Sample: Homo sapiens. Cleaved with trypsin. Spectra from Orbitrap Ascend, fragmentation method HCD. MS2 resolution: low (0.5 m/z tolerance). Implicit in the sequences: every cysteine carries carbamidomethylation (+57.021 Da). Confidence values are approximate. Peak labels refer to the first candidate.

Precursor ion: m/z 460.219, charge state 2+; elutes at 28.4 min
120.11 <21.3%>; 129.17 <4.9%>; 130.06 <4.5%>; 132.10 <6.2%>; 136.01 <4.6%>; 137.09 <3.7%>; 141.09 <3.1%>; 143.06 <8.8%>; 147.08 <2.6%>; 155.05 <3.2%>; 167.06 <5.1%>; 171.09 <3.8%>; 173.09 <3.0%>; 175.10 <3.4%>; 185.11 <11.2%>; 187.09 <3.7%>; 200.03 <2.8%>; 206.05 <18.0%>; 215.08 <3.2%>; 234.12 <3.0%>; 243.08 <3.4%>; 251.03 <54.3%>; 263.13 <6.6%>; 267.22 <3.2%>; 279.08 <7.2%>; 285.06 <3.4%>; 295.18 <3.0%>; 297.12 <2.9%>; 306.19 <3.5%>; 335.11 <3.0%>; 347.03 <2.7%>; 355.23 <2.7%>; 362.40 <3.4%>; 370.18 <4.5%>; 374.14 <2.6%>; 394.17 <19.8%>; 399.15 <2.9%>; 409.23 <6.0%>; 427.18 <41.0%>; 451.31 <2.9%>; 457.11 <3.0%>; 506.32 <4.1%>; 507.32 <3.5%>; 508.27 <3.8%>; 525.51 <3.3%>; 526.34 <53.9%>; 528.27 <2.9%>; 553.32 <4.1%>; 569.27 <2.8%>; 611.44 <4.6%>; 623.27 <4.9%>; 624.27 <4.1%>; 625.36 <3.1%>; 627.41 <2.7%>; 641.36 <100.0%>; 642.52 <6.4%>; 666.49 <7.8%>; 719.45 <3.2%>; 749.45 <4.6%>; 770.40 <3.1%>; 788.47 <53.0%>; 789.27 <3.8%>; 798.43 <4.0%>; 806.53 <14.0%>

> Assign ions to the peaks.
120.11	imm(F)
185.11	y1
251.03	a2
279.08	b2
295.18	y2-H2O
370.18	y3
394.17	b3
427.18	y4
526.34	y5
623.27	y6-H2O
641.36	y6
642.52	y6 isotope
770.40	y7-H2O
788.47	y7
789.27	y7 isotope

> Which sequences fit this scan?
MFDVGGQR(+10) 99%

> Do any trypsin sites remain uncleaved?
It has none.

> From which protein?
Guanine nucleotide-binding protein G(s) subunit alpha isoforms short (GNAS, P63092), residues 221 to 228; it is shared, with other genes numbering 7.

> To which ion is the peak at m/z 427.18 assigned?
You are looking at y4 at m/z 427.18, which corresponds to the last 4 residues (GGQR), charge 1+.

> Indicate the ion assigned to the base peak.
The m/z 641.36 peak is y6, meaning the last 6 residues (DVGGQR), charge 1+.